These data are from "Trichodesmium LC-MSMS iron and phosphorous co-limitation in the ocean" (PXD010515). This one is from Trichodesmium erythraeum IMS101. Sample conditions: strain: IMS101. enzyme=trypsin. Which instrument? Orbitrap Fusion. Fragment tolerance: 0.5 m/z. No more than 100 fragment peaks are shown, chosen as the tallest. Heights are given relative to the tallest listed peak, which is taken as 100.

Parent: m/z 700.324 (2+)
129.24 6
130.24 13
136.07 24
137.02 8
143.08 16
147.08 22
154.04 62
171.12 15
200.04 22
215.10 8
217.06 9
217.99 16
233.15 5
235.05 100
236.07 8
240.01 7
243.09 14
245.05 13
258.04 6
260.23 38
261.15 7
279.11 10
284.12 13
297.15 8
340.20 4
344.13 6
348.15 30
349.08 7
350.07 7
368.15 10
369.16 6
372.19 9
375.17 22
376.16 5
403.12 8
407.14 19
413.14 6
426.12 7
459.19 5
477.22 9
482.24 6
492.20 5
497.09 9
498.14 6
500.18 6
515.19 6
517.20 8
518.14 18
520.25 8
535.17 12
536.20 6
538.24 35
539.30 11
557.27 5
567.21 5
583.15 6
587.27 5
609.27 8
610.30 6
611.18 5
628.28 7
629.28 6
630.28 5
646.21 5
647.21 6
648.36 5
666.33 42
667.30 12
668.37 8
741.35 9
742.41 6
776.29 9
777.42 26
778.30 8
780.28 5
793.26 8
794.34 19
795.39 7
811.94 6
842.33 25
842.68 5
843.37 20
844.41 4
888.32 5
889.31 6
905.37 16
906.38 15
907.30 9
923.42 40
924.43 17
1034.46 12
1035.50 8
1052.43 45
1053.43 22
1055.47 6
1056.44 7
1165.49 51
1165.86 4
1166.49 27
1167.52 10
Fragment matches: 147.08 is y1+, 260.23 is y2+, 375.17 is y3+, 538.24 is y4+, 609.27 is y5+, 666.33 is y6+, 794.34 is y7+, 923.42 is y8+, 1052.43 is y9+, 1165.49 is y10+, 235.05 is b2+, 348.15 is b3+, 477.22 is b4+, 520.25 is y4-H2O+, 905.37 is y8-H2O+, 1034.46 is y9-H2O+, 217.06 is b2-H2O+, 459.19 is b4-H2O+, 136.07 is Imm-Y, 376.16 is y3+ M+1, 539.30 is y4+ M+1, 667.30 is y6+ M+1, 795.39 is y7+ M+1, 924.43 is y8+ M+1, 1053.43 is y9+ M+1
Shortlist:
1. SM(+15.99)LEEQGAYDIK (prob. 0.99)
Theoretical neutral mass: 1398.6337 Da
Cleavages seen: 10 of 11
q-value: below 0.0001
Measured neutral mass: 1398.633 Da
Order not shown by the fragments: S1-M2